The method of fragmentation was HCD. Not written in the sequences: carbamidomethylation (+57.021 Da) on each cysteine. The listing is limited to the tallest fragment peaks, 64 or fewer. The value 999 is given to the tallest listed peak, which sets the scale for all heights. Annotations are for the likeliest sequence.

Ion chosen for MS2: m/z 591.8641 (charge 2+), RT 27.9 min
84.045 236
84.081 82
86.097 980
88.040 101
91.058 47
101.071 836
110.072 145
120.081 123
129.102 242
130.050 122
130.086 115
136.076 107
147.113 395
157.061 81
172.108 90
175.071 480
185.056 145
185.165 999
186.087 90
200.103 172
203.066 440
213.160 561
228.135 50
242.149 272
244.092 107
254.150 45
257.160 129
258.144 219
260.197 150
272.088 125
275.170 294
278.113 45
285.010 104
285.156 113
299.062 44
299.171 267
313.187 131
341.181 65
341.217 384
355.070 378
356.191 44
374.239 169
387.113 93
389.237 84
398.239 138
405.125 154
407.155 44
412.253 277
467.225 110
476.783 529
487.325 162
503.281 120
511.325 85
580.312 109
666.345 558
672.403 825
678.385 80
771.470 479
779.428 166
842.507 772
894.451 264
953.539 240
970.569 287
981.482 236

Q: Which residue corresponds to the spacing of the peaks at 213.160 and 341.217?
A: The gap equals 128.057 and corresponds to glutamine (Q), which has a residue mass of 128.059.

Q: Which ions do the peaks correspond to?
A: 185.17 a_2 | 86.10 imm(L/I) | 101.07 imm(Q) | 672.40 y_6 | 842.51 y_8 | 213.16 b_2 | 771.47 y_7 | 147.11 y_1 | 341.22 b_3 | 275.17 y_2 | 970.57 y_9 | 412.25 b_4 | 242.15 int. LQ | 299.17 int. QAV | 129.10 y_1-18 | 953.54 y_9-17 | 84.05 imm(Q-17) | 258.14 y_2-17 | 200.10 int. QA | 374.24 y_3 | 487.33 y_4 | 398.24 int. VGQL | 313.19 int. LQA | 257.16 y_2-18 | 130.09 y_1-17 | 285.16 int. VGQ | 186.09 int. GQ | 172.11 int. QA-28 | 511.33 b_5 | 84.08 imm(K-17) | 678.39 b_7-18 | 228.14 int. VQ | 356.19 int. QAVG

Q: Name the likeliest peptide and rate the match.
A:
1) VLQAVGQLVQK, probability 99%
Probably co-isolated: DSSDIYNELK (2+), giving 203.07 b_2 | 260.20 y_2 | 389.24 y_3 | 405.13 b_4 | 503.28 y_4 | 666.35 y_5 | 779.43 y_6 | 894.45 y_7 | 981.48 y_8